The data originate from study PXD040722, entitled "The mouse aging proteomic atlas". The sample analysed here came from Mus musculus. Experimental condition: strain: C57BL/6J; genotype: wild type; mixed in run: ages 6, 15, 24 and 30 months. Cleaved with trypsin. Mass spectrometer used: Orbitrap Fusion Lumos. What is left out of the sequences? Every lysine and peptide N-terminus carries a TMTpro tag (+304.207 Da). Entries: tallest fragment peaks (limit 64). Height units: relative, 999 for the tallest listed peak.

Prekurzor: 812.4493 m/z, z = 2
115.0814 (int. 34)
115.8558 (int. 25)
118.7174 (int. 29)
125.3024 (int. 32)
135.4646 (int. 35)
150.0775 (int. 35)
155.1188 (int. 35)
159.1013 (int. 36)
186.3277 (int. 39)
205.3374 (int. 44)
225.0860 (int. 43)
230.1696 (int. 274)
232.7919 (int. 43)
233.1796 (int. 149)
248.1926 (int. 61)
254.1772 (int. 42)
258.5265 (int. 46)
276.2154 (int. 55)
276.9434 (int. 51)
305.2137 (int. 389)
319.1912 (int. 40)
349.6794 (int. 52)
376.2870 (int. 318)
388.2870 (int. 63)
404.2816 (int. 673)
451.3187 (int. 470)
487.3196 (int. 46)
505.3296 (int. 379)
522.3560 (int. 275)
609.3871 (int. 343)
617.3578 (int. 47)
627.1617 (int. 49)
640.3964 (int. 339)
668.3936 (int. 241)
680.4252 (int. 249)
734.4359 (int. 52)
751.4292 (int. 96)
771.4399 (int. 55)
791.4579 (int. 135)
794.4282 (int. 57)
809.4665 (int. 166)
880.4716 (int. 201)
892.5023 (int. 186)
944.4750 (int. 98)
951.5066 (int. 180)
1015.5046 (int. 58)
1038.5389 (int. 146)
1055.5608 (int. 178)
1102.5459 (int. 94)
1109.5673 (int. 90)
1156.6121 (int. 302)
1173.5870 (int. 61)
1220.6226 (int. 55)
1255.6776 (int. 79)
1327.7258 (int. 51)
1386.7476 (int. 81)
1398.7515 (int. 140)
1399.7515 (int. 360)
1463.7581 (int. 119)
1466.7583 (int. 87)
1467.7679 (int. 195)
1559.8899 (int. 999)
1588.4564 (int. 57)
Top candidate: VTYM(ox)EASAK
P(correct): 99%
Alternatives: none
Modified residues: oxidation on M4; Chemical formula: C59[13C]14H120N12[15N]4O22S; Precursor mass error: +0.3 ppm; Backbone bonds with an ion: 8 of 8; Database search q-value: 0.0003; From protein: Ras-related protein R-Ras2 (Rras2, P62071); Protein's organism: Mus musculus
Ions assigned:
115.0814 (int. 34) (unknown)
115.8558 (int. 25) (unknown)
118.7174 (int. 29) (unknown)
125.3024 (int. 32) (unknown)
135.4646 (int. 35) (unknown)
150.0775 (int. 35) (unknown)
155.1188 (int. 35) (unknown)
159.1013 (int. 36) (unknown)
186.3277 (int. 39) (unknown)
205.3374 (int. 44) (unknown)
225.0860 (int. 43) (unknown)
230.1696 (int. 274) (unknown)
232.7919 (int. 43) (unknown)
233.1796 (int. 149) (unknown)
248.1926 (int. 61) (unknown)
254.1772 (int. 42) (unknown)
258.5265 (int. 46) (unknown)
276.2154 (int. 55) (unknown)
276.9434 (int. 51) (unknown)
305.2137 (int. 389) (tag ion)
319.1912 (int. 40) (unknown)
349.6794 (int. 52) (unknown)
376.2870 (int. 318) (a1)
388.2870 (int. 63) (unknown)
404.2816 (int. 673) (b1)
451.3187 (int. 470) (y1)
487.3196 (int. 46) (b2-H2O)
505.3296 (int. 379) (b2)
522.3560 (int. 275) (y2)
609.3871 (int. 343) (y3)
617.3578 (int. 47) (unknown)
627.1617 (int. 49) (unknown)
640.3964 (int. 339) (a3)
668.3936 (int. 241) (b3)
680.4252 (int. 249) (y4)
734.4359 (int. 52) (unknown)
751.4292 (int. 96) (b4-CH4SO)
771.4399 (int. 55) (unknown)
791.4579 (int. 135) (y5-H2O)
794.4282 (int. 57) (unknown)
809.4665 (int. 166) (y5)
880.4716 (int. 201) (b5-CH4SO)
892.5023 (int. 186) (y6-CH4SO)
944.4750 (int. 98) (b5)
951.5066 (int. 180) (b6-CH4SO)
1015.5046 (int. 58) (b6)
1038.5389 (int. 146) (b7-CH4SO)
1055.5608 (int. 178) (y7-CH4SO)
1102.5459 (int. 94) (b7)
1109.5673 (int. 90) (unknown)
1156.6121 (int. 302) (y8-CH4SO)
1173.5870 (int. 61) (unknown)
1220.6226 (int. 55) (y8)
1255.6776 (int. 79) (unknown)
1327.7258 (int. 51) (unknown)
1386.7476 (int. 81) (unknown)
1398.7515 (int. 140) (unknown)
1399.7515 (int. 360) (unknown)
1463.7581 (int. 119) (unknown)
1466.7583 (int. 87) (unknown)
1467.7679 (int. 195) (unknown)
1559.8899 (int. 999) (unknown)
1588.4564 (int. 57) (unknown)